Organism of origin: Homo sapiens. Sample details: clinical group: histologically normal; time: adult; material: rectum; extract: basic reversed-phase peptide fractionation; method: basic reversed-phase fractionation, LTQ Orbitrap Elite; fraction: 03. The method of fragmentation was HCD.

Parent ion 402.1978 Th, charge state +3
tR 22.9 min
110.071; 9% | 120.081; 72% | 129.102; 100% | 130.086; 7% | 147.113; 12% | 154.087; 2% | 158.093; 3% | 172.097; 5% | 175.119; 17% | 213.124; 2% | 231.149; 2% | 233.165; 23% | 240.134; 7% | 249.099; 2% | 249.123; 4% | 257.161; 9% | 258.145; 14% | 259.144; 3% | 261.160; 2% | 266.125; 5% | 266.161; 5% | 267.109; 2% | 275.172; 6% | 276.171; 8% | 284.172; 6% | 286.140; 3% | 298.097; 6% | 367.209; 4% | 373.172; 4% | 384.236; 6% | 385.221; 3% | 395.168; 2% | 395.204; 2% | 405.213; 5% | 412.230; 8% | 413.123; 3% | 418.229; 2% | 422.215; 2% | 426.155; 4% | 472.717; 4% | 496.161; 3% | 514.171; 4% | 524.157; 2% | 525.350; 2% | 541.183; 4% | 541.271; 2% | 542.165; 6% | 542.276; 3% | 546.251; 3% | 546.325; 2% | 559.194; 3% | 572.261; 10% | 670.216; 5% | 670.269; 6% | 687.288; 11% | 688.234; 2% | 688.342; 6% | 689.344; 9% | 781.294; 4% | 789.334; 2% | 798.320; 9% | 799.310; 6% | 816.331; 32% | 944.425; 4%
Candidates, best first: {"LFKEDC(+57.02)HQK": "99%"}
Monoisotopic mass: 1203.5706 Da | Intensity explained: 74% | From protein: CD81 antigen (CD81, P60033) | Protein's organism: Homo sapiens | Order not shown by the fragments: none
Explained peaks:
110.071; 9% = H immonium | 120.081; 72% = F immonium | 129.102; 100% = y1-H2O | 130.086; 7% = y1-NH3 | 147.113; 12% = y1 | 154.087; 2% = ? | 158.093; 3% = ? | 172.097; 5% = ? | 175.119; 17% = ? | 213.124; 2% = ? | 231.149; 2% = ? | 233.165; 23% = a2 | 240.134; 7% = ? | 249.099; 2% = ? | 249.123; 4% = ? | 257.161; 9% = y2-H2O | 258.145; 14% = y2-NH3 | 259.144; 3% = ? | 261.160; 2% = b2 | 266.125; 5% = internal-HQ | 266.161; 5% = ? | 267.109; 2% = ? | 275.172; 6% = y2 | 276.171; 8% = internal-FK | 284.172; 6% = ? | 286.140; 3% = ? | 298.097; 6% = internal-C(+57.02)H | 367.209; 4% = ? | 373.172; 4% = internal-KED | 384.236; 6% = ? | 385.221; 3% = ? | 395.168; 2% = ? | 395.204; 2% = y3-NH3 | 405.213; 5% = internal-FKE | 412.230; 8% = y3 | 413.123; 3% = internal-DC(+57.02)H | 418.229; 2% = ? | 422.215; 2% = ? | 426.155; 4% = internal-C(+57.02)HQ | 472.717; 4% = y7 2+ | 496.161; 3% = ? | 514.171; 4% = ? | 524.157; 2% = ? | 525.350; 2% = ? | 541.183; 4% = internal-DC(+57.02)HQ | 541.271; 2% = ? | 542.165; 6% = internal-EDC(+57.02)H | 542.276; 3% = ? | 546.251; 3% = y8 2+ | 546.325; 2% = ? | 559.194; 3% = ? | 572.261; 10% = y4 | 670.216; 5% = ? | 670.269; 6% = ? | 687.288; 11% = y5 | 688.234; 2% = ? | 688.342; 6% = ? | 689.344; 9% = ? | 781.294; 4% = ? | 789.334; 2% = ? | 798.320; 9% = y6-H2O | 799.310; 6% = y6-NH3 | 816.331; 32% = y6 | 944.425; 4% = y7